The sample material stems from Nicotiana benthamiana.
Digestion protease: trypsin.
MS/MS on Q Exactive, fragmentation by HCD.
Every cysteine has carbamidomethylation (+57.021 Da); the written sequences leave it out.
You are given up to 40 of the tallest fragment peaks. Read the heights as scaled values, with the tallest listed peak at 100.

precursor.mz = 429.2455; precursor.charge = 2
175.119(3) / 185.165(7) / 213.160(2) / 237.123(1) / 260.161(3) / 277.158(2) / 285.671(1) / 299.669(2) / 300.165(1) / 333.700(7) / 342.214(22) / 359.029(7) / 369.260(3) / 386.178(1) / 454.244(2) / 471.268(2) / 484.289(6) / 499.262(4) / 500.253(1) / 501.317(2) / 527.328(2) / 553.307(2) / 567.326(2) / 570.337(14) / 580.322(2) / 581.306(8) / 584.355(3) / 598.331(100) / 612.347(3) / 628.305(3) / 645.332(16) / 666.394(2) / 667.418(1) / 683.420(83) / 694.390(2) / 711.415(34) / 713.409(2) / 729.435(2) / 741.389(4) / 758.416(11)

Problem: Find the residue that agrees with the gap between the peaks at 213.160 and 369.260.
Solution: It works out to 156.100, which fits arginine (R) (residue mass 156.101).

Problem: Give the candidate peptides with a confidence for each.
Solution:
- VLRDNIQ: near certain

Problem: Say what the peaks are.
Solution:
185.165: a2
213.160: b2
260.161: y2
299.669: b5^2+
369.260: b3
386.178: int RDN
484.289: b4
499.262: int LRDN
570.337: a5
580.322: b5-18
581.306: b5-17
598.331: b5
628.305: y5-17
645.332: y5
683.420: a6
694.390: b6-17
711.415: b6
741.389: y6-17
758.416: y6

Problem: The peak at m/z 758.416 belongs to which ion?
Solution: m/z: 758.416 | Ion: y6 | Description: the last 6 residues (LRDNIQ), charge 1+

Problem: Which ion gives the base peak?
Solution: The ion b5 accounts for m/z 598.331: the first 5 residues (VLRDN), charge 1+.

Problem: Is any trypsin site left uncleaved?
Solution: The number of missed sites is 1: after R3.